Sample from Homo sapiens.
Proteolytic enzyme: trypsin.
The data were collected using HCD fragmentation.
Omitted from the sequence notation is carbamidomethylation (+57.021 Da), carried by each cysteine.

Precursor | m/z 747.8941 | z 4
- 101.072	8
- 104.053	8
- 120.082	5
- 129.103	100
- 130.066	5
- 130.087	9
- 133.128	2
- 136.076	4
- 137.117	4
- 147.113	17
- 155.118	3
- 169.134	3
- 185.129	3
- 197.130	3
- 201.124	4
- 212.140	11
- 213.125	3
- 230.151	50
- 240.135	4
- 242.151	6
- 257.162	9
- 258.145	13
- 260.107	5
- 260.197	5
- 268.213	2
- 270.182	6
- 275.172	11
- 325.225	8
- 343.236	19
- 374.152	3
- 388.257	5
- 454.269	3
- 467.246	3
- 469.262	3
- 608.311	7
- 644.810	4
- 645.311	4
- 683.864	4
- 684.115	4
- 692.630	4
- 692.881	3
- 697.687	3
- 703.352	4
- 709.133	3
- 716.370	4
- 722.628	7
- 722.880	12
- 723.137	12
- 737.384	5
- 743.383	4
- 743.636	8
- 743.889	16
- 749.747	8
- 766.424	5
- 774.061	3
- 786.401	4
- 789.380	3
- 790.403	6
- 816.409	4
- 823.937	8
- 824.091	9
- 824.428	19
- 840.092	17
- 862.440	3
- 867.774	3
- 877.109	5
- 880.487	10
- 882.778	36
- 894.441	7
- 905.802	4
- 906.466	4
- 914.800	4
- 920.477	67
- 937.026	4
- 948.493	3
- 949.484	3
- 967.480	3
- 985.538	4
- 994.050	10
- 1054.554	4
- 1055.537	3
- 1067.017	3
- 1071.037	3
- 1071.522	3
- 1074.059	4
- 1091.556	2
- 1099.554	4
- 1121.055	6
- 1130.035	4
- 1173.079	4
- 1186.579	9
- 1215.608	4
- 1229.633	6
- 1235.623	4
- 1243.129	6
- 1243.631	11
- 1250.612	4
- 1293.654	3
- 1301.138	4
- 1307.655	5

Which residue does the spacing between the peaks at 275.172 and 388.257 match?
For a gap of 113.085, the match is leucine or isoleucine (L/I), with residue mass 113.084.

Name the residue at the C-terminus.
Lysine (K).

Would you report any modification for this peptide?
None.

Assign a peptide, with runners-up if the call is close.
#1 TKIQAQIDRFPIGDREGEWQTMIQK | 99%

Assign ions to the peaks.
147.113 y1, 275.172 y2, 388.257 y3, 703.352 y11^2, 789.380 y13^2, 894.441 y15^2, 697.687 y17^3, 816.409 y20^3, 840.092 y21^3, 882.778 y22^3, 920.477 y23^3, 722.628 y24^4, 230.151 b2, 343.236 b3, 790.403 b20^3, 1235.623 b21^2, 824.091 b21^3, 1301.138 b22^2, 867.774 b22^3, 129.103 y1-18, 130.087 y1-17, 257.162 y2-18, 258.145 y2-17, 1215.608 y20-17^2, 1250.612 y21-18^2, 212.140 b2-18, 213.125 b2-17, 325.225 b3-18, 454.269 b4-17, 880.487 b8-18, 743.383 precursor-18^4, 743.636 precursor-17^4, 242.151 int IQ, 101.072 Imm-Q, 104.053 Imm-M, 120.082 Imm-F, 722.880 y24^4+i, 723.137 y24^4+2i, 743.889 precursor-17^4+i, 824.428 b21^3+i